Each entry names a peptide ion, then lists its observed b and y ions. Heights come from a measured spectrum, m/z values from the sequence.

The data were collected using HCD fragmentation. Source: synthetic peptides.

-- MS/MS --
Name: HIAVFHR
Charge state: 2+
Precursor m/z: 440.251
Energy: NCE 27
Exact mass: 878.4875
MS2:
m/z 175.119, intensità 0.140 [y1]
m/z 251.150, intensità 0.400 [b2]
m/z 322.187, intensità 0.020 [b3]
m/z 421.256, intensità 0.040 [b4]
m/z 459.246, intensità 0.050 [y3]
m/z 558.315, intensità 0.100 [y4]
m/z 568.324, intensità 0.020 [b5]
m/z 629.352, intensità 1.000 [y5]
m/z 705.383, intensità 0.020 [b6]
m/z 742.436, intensità 0.310 [y6]

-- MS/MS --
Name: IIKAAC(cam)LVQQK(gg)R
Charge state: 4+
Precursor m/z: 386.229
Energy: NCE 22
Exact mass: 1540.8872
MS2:
m/z 175.119, intensità 0.250 [y1]
m/z 227.175, intensità 0.220 [b2]
m/z 329.191, intensità 0.310 [b6++]
m/z 337.191, intensità 0.150 [y4++]
m/z 417.257, intensità 0.420 [y2]
m/z 435.267, intensità 0.070 [b8++]
m/z 439.247, intensità 0.350 [y10+++]
m/z 443.267, intensità 0.150 [y6++]
m/z 476.942, intensità 1.000 [y11+++]
m/z 523.282, intensità 0.140 [y7++]
m/z 545.315, intensità 0.900 [y3]
m/z 594.319, intensità 0.160 [y9++]
m/z 657.375, intensità 0.680 [b6]
m/z 658.367, intensità 0.340 [y10++]
m/z 673.374, intensità 0.730 [y4]
m/z 770.459, intensità 0.380 [b7]
m/z 772.442, intensità 0.120 [y5]
m/z 869.528, intensità 0.090 [b8]

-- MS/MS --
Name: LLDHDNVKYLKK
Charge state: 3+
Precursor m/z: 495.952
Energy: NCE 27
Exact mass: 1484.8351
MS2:
m/z 147.113, intensità 0.080 [y1]
m/z 227.175, intensità 0.100 [b2]
m/z 240.134, intensità 0.010 [b4++]
m/z 275.208, intensità 0.070 [y2]
m/z 342.202, intensità 0.030 [b3]
m/z 388.292, intensità 0.030 [y3]
m/z 446.784, intensità 0.050 [y7++]
m/z 468.251, intensità 0.030 [b8++]
m/z 504.298, intensità 0.020 [y8++]
m/z 551.355, intensità 0.100 [y4]
m/z 572.827, intensità 0.240 [y9++]
m/z 594.288, intensità 0.050 [b5]
m/z 630.341, intensità 1.000 [y10++]
m/z 670.372, intensità 0.030 [b11++]
m/z 686.883, intensità 0.850 [y11++]
m/z 807.400, intensità 0.020 [b7]
m/z 892.561, intensità 0.030 [y7]
m/z 1007.588, intensità 0.050 [y8]
m/z 1098.558, intensità 0.020 [b9]
m/z 1211.642, intensità 0.020 [b10]

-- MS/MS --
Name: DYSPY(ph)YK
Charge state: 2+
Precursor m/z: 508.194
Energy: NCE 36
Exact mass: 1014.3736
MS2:
m/z 147.113, intensità 0.140 [y1]
m/z 279.098, intensità 0.330 [b2]
m/z 310.176, intensità 0.280 [y2]
m/z 325.633, intensità 0.320 [y4++]
m/z 366.130, intensità 0.040 [b3]
m/z 369.149, intensità 0.030 [y5++]
m/z 553.206, intensità 0.460 [y3]
m/z 650.259, intensità 1.000 [y4]
m/z 737.291, intensità 0.690 [y5]

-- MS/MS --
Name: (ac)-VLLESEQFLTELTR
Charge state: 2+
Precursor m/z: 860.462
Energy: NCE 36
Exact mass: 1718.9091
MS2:
m/z 175.119, intensità 0.250 [y1]
m/z 255.170, intensità 1.000 [b2]
m/z 276.167, intensità 0.170 [y2]
m/z 368.254, intensità 0.380 [b3]
m/z 389.251, intensità 0.190 [y3]
m/z 497.297, intensità 0.160 [b4]
m/z 518.293, intensità 0.160 [y4]
m/z 584.329, intensità 0.040 [b5]
m/z 619.341, intensità 0.310 [y5]
m/z 732.425, intensità 0.260 [y6]
m/z 879.493, intensità 0.330 [y7]
m/z 988.499, intensità 0.040 [b8]
m/z 1007.552, intensità 0.240 [y8]
m/z 1136.595, intensità 0.150 [y9]
m/z 1223.627, intensità 0.440 [y10]
m/z 1352.669, intensità 0.260 [y11]
m/z 1465.753, intensità 0.060 [y12]

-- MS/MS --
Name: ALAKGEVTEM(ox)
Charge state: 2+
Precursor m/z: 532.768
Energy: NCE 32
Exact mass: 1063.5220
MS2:
m/z 166.053, intensità 1.000 [y1]
m/z 185.128, intensità 0.130 [b2]
m/z 256.166, intensità 0.030 [b3]
m/z 295.096, intensità 0.080 [y2]
m/z 384.261, intensità 0.020 [b4]
m/z 396.144, intensità 0.060 [y3]
m/z 570.325, intensità 0.130 [b6]
m/z 669.393, intensità 0.150 [b7]
m/z 770.441, intensità 0.080 [b8]
m/z 809.371, intensità 0.020 [y7]
m/z 880.408, intensità 0.110 [y8]
m/z 899.483, intensità 0.110 [b9]

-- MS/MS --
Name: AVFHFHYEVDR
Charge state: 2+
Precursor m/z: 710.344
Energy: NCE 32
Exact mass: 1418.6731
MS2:
m/z 171.113, intensità 0.110 [b2]
m/z 175.119, intensità 0.320 [y1]
m/z 290.146, intensità 0.030 [y2]
m/z 318.181, intensità 0.020 [b3]
m/z 389.214, intensità 0.090 [y3]
m/z 409.693, intensità 0.050 [y6++]
m/z 455.240, intensità 0.250 [b4]
m/z 483.227, intensità 0.050 [y7++]
m/z 516.240, intensità 0.020 [b8++]
m/z 518.257, intensità 0.080 [y4]
m/z 551.757, intensità 0.480 [y8++]
m/z 602.309, intensità 0.150 [b5]
m/z 625.291, intensità 0.500 [y9++]
m/z 674.825, intensità 0.080 [y10++]
m/z 681.320, intensità 0.340 [y5]
m/z 739.367, intensità 0.070 [b6]
m/z 818.379, intensità 0.820 [y6]
m/z 902.431, intensità 0.030 [b7]
m/z 965.448, intensità 1.000 [y7]
m/z 1031.473, intensità 0.040 [b8]
m/z 1102.506, intensità 0.250 [y8]
m/z 1245.569, intensità 0.050 [b10]
m/z 1249.575, intensità 0.120 [y9]

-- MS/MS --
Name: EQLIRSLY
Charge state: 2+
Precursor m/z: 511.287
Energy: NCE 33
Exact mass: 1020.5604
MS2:
m/z 182.081, intensità 0.440 [y1]
m/z 258.108, intensità 0.180 [b2]
m/z 295.165, intensità 0.030 [y2]
m/z 371.193, intensità 0.030 [b3]
m/z 538.298, intensità 0.560 [y4]
m/z 640.378, intensità 0.020 [b5]
m/z 651.382, intensità 0.670 [y5]
m/z 727.410, intensità 0.070 [b6]
m/z 764.466, intensità 1.000 [y6]
m/z 840.494, intensità 0.070 [b7]
m/z 892.525, intensità 0.030 [y7]

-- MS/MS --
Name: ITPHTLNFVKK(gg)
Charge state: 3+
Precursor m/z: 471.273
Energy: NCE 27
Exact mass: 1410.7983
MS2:
m/z 215.139, intensità 0.460 [b2]
m/z 261.156, intensità 0.140 [y1]
m/z 275.653, intensità 0.020 [b5++]
m/z 318.197, intensità 0.040 [y4++]
m/z 375.219, intensità 0.060 [y5++]
m/z 389.251, intensità 0.180 [y2]
m/z 449.251, intensità 0.060 [b4]
m/z 462.751, intensità 0.010 [b8++]
m/z 488.319, intensità 0.120 [y3]
m/z 550.298, intensità 0.030 [b5]
m/z 550.814, intensità 0.410 [y8++]
m/z 599.341, intensità 1.000 [y9++]
m/z 635.388, intensità 0.100 [y4]
m/z 649.864, intensità 0.300 [y10++]
m/z 663.382, intensità 0.020 [b6]
m/z 749.430, intensità 0.110 [y5]
m/z 777.425, intensità 0.030 [b7]
m/z 862.515, intensità 0.080 [y6]
m/z 924.494, intensità 0.030 [b8]
m/z 963.562, intensità 0.190 [y7]
m/z 1023.562, intensità 0.010 [b9]
m/z 1100.621, intensità 0.020 [y8]

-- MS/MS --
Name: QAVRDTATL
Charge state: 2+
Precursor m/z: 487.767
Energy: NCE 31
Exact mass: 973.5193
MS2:
m/z 132.102, intensità 0.740 [y1]
m/z 200.103, intensità 0.062 [b2]
m/z 233.150, intensità 1.000 [y2]
m/z 336.177, intensità 0.062 [b6++]
m/z 371.696, intensità 0.083 [b7++]
m/z 422.220, intensità 0.219 [b8++]
m/z 570.299, intensità 0.083 [b5]
m/z 671.347, intensità 0.198 [b6]
m/z 676.362, intensità 0.135 [y6]
m/z 742.384, intensità 0.729 [b7]
m/z 775.431, intensità 0.469 [y7]
m/z 843.432, intensità 0.365 [b8]
m/z 846.468, intensità 0.240 [y8]